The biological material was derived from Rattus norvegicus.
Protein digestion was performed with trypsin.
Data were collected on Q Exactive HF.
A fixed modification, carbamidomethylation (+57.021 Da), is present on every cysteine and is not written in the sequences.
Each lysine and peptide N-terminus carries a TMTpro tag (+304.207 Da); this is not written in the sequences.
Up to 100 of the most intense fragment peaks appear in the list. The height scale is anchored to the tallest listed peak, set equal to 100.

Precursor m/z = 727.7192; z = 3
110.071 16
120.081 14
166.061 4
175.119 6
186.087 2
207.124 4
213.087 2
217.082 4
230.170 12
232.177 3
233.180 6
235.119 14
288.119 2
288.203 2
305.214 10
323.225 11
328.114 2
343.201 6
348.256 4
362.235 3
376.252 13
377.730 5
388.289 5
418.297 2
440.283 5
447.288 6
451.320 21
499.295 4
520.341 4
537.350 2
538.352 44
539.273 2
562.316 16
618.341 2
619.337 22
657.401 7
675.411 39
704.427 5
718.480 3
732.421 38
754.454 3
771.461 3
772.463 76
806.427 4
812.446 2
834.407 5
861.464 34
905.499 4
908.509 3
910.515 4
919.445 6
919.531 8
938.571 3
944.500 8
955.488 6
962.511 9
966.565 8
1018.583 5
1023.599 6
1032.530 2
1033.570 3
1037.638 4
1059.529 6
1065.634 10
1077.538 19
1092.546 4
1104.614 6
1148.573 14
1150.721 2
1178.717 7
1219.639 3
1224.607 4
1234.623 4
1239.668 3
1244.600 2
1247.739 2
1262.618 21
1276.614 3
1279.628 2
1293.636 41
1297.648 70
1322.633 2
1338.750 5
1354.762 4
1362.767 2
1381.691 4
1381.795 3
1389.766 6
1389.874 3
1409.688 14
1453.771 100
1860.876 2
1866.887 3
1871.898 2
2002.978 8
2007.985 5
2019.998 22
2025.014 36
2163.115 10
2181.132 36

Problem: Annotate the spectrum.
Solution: 451.320 -> y1 +K | 538.352 -> y2 +S | 675.411 -> y3 +H | 772.463 -> y4 +P | 919.531 -> y5 +F | 1033.570 -> y6 +N | 1104.614 -> y7 +A | 1219.639 -> y8 +D | 376.252 -> b1 +A | 447.288 -> b2 +A | 562.316 -> b3 +N(deam) | 619.337 -> b4 +G | 732.421 -> b5 +L | 861.464 -> b6 +E | 962.511 -> b7 +T | 1077.538 -> b8 +D | 1148.573 -> b9 +A | 1262.618 -> b10 +N | 1409.688 -> b11 +F | 520.341 -> y2-H2O | 657.401 -> y3-H2O | 754.454 -> y4-H2O | 377.730 -> y4-H2O²⁺ | 944.500 -> b7-H2O | 1059.529 -> b8-H2O | 1244.600 -> b10-H2O | 348.256 -> a1 | 704.427 -> a5 | 1234.623 -> a10 | 1381.691 -> a11 | 2181.132 -> parent | 186.087 -> int. AN | 207.124 -> int. PH-CO | 217.082 -> int. TD | 235.119 -> int. PH | 288.119 -> int. TDA | 110.071 -> imm H | 120.081 -> imm F | 305.214 -> whole tag

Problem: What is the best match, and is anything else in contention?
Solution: AAN(deam)GLETDANFPHSK, confident, 99%

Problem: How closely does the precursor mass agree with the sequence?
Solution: Expected m/z 727.7192; deviation -0.1 ppm.